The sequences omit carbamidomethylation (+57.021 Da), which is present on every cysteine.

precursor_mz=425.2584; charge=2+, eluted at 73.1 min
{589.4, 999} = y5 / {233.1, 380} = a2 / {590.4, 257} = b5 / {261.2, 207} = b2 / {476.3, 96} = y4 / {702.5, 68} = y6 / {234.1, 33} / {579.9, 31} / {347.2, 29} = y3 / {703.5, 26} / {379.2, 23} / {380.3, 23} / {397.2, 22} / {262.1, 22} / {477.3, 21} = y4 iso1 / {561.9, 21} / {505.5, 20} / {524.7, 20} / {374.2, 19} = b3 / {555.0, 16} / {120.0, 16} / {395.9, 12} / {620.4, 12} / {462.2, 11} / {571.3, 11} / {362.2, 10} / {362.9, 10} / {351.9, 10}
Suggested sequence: FLLESLK (prob. 0.99)
Modified residues: none
Elemental formula: C41H68N8O11
Calculated monoisotopic mass: 848.5008 Da
Precursor error: +1.8 ppm
Observed mass: 848.502 Da

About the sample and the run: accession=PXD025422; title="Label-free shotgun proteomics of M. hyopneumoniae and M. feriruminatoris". The study covers Mesomycoplasma hyopneumoniae 232 and Mycoplasma feriruminatoris. Sample conditions: strain: 232; material: cells; medium: Hayflick medium without glucose with 0.5% sodium pyruvate; time: 48 h growth. The enzyme used for digestion was trypsin. Run on LTQ Orbitrap Velos, fragmented with CID. Expect fragment mass errors of up to 0.5 m/z.